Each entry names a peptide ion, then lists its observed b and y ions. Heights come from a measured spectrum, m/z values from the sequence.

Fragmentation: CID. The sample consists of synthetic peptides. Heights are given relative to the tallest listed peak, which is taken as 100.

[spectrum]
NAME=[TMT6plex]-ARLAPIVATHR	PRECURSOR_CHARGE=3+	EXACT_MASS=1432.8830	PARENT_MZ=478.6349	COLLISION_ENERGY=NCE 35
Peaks
[156.593 8] y2²⁺
[175.119 78] y1
[229.158 32] b2²⁺
[242.635 3] y4²⁺
[285.700 16] b3²⁺
[292.169 5] y5²⁺
[301.207 11] b1
[312.178 11] y2
[321.218 27] b4²⁺
[348.711 3] y6²⁺
[369.745 24] b5²⁺
[397.238 27] y7²⁺
[413.226 30] y3
[426.287 95] b6²⁺
[432.756 8] y8²⁺
[457.308 92] b2
[484.263 30] y4
[489.298 3] y9²⁺
[511.340 62] b8²⁺
[561.863 73] b9²⁺
[567.349 32] y10²⁺
[570.393 8] b3
[583.331 73] y5
[630.393 100] b10²⁺
[641.430 97] b4
[696.415 14] y6
[793.468 41] y7
[851.566 14] b6
[864.505 5] y8
[950.635 5] b7
[977.589 3] y9
[1021.672 5] b8
[1122.720 24] b9

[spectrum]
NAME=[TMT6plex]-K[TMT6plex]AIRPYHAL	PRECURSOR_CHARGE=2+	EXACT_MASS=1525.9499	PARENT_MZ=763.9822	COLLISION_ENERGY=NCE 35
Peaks
[340.198 6] y3
[464.329 9] b4²⁺
[503.261 2] y4
[512.855 5] b5²⁺
[587.428 24] b1
[594.387 13] b6²⁺
[600.314 18] y5
[658.465 16] b2
[662.916 91] b7²⁺
[698.435 100] b8²⁺
[756.415 45] y6
[771.549 10] b3
[869.499 8] y7
[927.650 27] b4
[940.536 22] y8
[1187.766 4] b6

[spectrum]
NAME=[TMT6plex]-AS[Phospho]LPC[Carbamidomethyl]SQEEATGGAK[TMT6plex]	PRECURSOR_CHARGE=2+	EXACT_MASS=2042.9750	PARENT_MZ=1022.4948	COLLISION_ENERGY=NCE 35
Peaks
[301.207 5] b1
[376.276 28] y1
[447.313 3] y2
[468.206 5] b2
[496.267 1] y8²⁺
[504.334 9] y3
[560.296 4] y9²⁺
[561.356 18] y4
[581.290 9] b3
[603.812 3] y10²⁺
[662.403 15] y5
[678.343 3] b4
[732.354 10] y12²⁺
[733.441 22] y6
[788.896 4] y13²⁺
[838.373 8] b5
[862.483 20] y7
[872.395 7] y14²⁺
[925.405 14] b6
[991.526 65] y8
[1053.464 6] b7
[1119.584 11] y9
[1182.506 9] b8
[1206.616 10] y10
[1311.549 10] b9
[1366.647 3] y11
[1382.586 5] b10
[1463.700 100] y12
[1483.634 2] b11
[1540.655 4] b12
[1576.784 19] y13
[1668.714 6] b14
[1743.782 2] y14

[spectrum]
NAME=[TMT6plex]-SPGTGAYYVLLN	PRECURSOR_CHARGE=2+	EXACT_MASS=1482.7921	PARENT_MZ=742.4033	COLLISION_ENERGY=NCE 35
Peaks
[246.145 11] y2
[317.202 22] b1
[359.229 33] y3
[458.297 11] y4
[471.276 11] b3
[621.361 33] y5
[700.383 11] b6
[863.446 33] b7
[1026.509 33] b8
[1125.578 100] b9
[1167.604 33] y11
[1238.662 78] b10

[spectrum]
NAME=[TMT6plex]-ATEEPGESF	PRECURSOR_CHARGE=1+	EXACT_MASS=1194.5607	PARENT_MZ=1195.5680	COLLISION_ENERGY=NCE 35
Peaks
[402.255 6] b2
[531.298 28] b3
[536.235 8] y5
[660.340 100] b4
[665.278 1] y6
[757.393 4] b5
[814.414 8] b6
[895.368 1] y8
[943.457 56] b7
[1030.489 31] b8

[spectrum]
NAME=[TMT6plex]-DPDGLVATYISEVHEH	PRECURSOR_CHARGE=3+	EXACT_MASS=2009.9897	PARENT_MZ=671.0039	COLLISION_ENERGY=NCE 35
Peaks
[285.119 5] y2
[325.648 4] y5²⁺
[345.197 18] b1
[369.164 2] y6²⁺
[422.178 10] y3
[425.706 5] y7²⁺
[442.250 6] b2
[507.238 10] y8²⁺
[521.247 14] y4
[557.277 30] b3
[593.280 15] y10²⁺
[614.298 21] b4
[642.815 100] y11²⁺
[650.289 66] y5
[699.357 5] y12²⁺
[727.382 36] b5
[727.867 30] y13²⁺
[737.321 48] y6
[785.381 4] y14²⁺
[826.451 22] b6
[833.907 16] y15²⁺
[850.405 40] y7
[863.946 19] b14²⁺
[897.488 12] b7
[928.467 26] b15²⁺
[998.536 7] b8
[1013.469 14] y8
[1114.516 7] y9
[1161.599 5] b9
[1185.553 36] y10

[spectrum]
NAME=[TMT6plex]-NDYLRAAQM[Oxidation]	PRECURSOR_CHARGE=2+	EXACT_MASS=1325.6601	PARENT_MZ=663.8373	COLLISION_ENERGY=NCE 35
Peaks
[459.240 100] b2
[581.314 100] b8²⁺
[622.303 20] b3
[868.435 60] y7

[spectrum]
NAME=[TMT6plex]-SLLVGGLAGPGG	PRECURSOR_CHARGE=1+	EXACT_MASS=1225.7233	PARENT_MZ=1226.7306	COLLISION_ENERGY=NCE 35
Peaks
[430.286 14] b2
[543.370 46] b3
[585.299 1] y8
[642.439 62] b4
[684.367 3] y9
[699.460 26] b5
[756.482 64] b6
[797.452 3] y10
[869.566 92] b7
[910.536 2] y11
[940.603 100] b8
[997.624 91] b9
[1094.677 2] b10
[1151.699 16] b11

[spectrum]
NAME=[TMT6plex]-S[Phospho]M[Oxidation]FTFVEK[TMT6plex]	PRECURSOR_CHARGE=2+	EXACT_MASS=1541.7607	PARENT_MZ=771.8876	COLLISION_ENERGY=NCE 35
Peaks
[376.276 6] y1
[397.169 3] b1
[505.318 5] y2
[573.807 1] y7²⁺
[604.387 4] y3
[691.272 100] b3
[751.455 6] y4
[852.503 4] y5
[999.571 3] y6
[1038.457 2] b6
[1146.607 4] y7
[1167.500 3] b7

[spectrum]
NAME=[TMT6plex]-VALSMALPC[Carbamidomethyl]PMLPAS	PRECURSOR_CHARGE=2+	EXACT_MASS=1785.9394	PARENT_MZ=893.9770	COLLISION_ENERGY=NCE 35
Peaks
[274.140 9] y3
[387.224 3] y4
[513.360 1] b3
[600.392 3] b4
[615.317 8] y6
[731.432 3] b5
[775.348 2] y7
[802.469 12] b6
[872.400 80] y8
[915.553 100] b7
[985.485 8] y9
[1012.606 1] b8
[1056.522 2] y10
[1172.637 14] b9
[1400.730 5] b11
[1513.814 40] b12

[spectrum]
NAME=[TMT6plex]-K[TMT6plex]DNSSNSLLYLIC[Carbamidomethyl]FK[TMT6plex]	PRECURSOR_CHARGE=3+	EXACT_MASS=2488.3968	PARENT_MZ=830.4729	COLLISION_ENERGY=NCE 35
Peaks
[342.191 1] y3²⁺
[351.731 7] b2²⁺
[376.276 15] y1
[398.733 1] y4²⁺
[495.785 1] b5²⁺
[523.344 26] y2
[552.806 5] b6²⁺
[587.428 8] b1
[596.322 20] b7²⁺
[652.864 44] b8²⁺
[683.375 88] y3
[702.455 4] b2
[709.406 100] b9²⁺
[790.938 89] b10²⁺
[793.944 2] y11²⁺
[796.459 58] y4
[847.480 69] b11²⁺
[903.530 43] b4
[909.543 35] y5
[984.037 14] b13²⁺
[1057.571 12] b14²⁺
[1072.606 31] y6
[1104.605 2] b6
[1185.690 11] y7
[1298.774 2] y8
[1304.721 3] b8
[1417.805 5] b9
[1580.868 2] b10
[1693.953 2] b11
[1787.956 1] y13

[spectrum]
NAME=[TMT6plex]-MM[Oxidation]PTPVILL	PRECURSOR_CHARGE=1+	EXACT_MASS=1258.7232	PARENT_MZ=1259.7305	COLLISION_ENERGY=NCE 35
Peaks
[361.211 3] b1
[508.246 17] b2
[554.391 4] y5
[655.439 1] y6
[706.347 27] b4
[752.492 9] y7
[899.527 6] y8
[902.468 40] b6
[1015.552 71] b7
[1128.636 100] b8

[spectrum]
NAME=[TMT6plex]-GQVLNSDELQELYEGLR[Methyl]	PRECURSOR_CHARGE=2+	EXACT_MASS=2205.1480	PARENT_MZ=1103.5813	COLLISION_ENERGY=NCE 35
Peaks
[359.240 10] y3
[415.250 28] b2
[488.283 4] y4
[514.319 30] b3
[627.403 33] b4
[632.333 1] y10²⁺
[651.346 10] y5
[689.846 2] y11²⁺
[733.362 2] y12²⁺
[741.446 33] b5
[764.430 30] y6
[790.384 1] y13²⁺
[828.478 13] b6
[846.926 4] y14²⁺
[893.473 19] y7
[896.460 3] y15²⁺
[943.505 97] b7
[960.489 5] y16²⁺
[1021.531 12] y8
[1072.547 100] b8
[1134.615 26] y9
[1185.631 28] b9
[1263.658 84] y10
[1313.690 20] b10
[1378.685 15] y11
[1442.732 28] b11
[1465.717 30] y12
[1555.817 21] b12
[1579.760 44] y13
[1692.844 31] y14
[1718.880 15] b13
[1791.912 12] y15
[1847.922 24] b14
[1904.944 4] b15
[1919.971 4] y16